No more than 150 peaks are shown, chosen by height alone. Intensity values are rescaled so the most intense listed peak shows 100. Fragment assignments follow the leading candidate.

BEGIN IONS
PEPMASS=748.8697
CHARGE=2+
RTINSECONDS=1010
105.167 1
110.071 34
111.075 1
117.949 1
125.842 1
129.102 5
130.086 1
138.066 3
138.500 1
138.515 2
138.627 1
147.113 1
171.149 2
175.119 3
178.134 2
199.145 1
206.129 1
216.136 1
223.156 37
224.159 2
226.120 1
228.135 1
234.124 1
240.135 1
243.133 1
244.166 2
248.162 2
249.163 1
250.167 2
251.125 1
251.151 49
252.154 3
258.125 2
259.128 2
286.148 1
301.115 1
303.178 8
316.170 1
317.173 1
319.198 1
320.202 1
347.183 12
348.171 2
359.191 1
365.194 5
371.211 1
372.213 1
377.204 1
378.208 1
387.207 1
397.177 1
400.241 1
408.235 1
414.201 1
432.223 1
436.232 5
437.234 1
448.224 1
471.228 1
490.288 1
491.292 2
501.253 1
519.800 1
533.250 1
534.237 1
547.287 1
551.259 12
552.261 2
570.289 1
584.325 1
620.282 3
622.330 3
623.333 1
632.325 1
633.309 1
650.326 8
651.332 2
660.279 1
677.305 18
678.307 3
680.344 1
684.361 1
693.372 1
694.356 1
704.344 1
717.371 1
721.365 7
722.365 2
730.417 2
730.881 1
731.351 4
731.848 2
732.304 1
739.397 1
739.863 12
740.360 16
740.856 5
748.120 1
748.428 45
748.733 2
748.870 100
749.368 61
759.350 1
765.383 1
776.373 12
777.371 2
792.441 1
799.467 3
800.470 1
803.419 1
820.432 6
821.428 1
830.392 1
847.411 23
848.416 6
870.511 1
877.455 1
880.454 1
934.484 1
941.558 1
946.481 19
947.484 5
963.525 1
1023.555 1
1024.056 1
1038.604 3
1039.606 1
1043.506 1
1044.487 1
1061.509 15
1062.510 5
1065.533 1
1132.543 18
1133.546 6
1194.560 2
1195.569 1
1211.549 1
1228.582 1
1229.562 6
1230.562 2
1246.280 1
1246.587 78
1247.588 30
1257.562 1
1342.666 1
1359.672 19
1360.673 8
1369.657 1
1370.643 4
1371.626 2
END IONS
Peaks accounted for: 175.12 y(1)+, 303.18 y(2)+, 432.22 y(3)+, 620.28 y(5)+, 677.31 y(6)+, 776.37 y(7)+, 847.41 y(8)+, 946.48 y(9)+, 1061.51 y(10)+, 1132.54 y(11)+, 1246.59 y(12)+, 1359.67 y(13)+, 680.34 y(13)++, 251.15 b(2)+, 365.19 b(3)+, 436.23 b(4)+, 551.26 b(5)+, 650.33 b(6)+, 721.37 b(7)+, 820.43 b(8)+, 877.46 b(9)+, 934.48 b(10)+, 1194.56 b(12)+, 286.15 y(2)-NH3+, 660.28 y(6)-NH3+, 759.35 y(7)-NH3+, 830.39 y(8)-NH3+, 1044.49 y(10)-NH3+, 1228.58 y(12)-H2O+, 1229.56 y(12)-NH3+, 347.18 b(3)-H2O+, 348.17 b(3)-NH3+, 533.25 b(5)-H2O+, 534.24 b(5)-NH3+, 704.34 b(7)-NH3+, 223.16 a(2)+, 408.24 a(4)+, 622.33 a(6)+, 693.37 a(7)+, 792.44 a(8)+, 739.86 p-H2O++, 740.36 p-NH3++, 748.87 p++, 228.14 int. LN, 301.12 int. NAD, 414.20 int. LNAD, 110.07 Imm-H, 111.08 Imm-H 13C, 224.16 a(2)+ 13C, 252.15 b(2)+ 13C, 437.23 b(4)+ 13C, 552.26 b(5)+ 13C, 623.33 a(6)+ 13C, 651.33 b(6)+ 13C, 678.31 y(6)+ 13C, 722.37 b(7)+ 13C, 740.86 p-NH3++ 13C, 749.37 p++ 13C, 777.37 y(7)+ 13C, 821.43 b(8)+ 13C, 848.42 y(8)+ 13C, 947.48 y(9)+ 13C, 1062.51 y(10)+ 13C, 1133.55 y(11)+ 13C, 1195.57 b(12)+ 13C, 1230.56 y(12)-NH3+ 13C, 1247.59 y(12)+ 13C, 1360.67 y(13)+ 13C
Peptide call: HLNADVAVGGMEQR (99%)
Modifications: none | Share of listed intensity explained: 83% | Bond coverage: 13 of 13 | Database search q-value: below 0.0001 | Source protein: Tyrosine--tRNA ligase (tyrS, Q6M0K7) | Location: 169-182 | Measured neutral mass: 1495.725 Da

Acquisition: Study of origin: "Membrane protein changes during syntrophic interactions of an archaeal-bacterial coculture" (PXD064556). Species listed for the study: Nitratidesulfovibrio vulgaris str. Hildenborough and Methanococcus maripaludis S2. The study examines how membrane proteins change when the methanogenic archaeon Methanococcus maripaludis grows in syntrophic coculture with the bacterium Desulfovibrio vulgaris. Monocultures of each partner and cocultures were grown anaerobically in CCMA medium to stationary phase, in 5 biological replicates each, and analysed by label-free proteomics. Sample details: treatment: monoculture; material: whole cells; medium: CCMA medium, anaerobic, 37 °C; time: stationary phase. Protein cleavage by trypsin. Spectra from Orbitrap Exploris 480, fragmentation method HCD.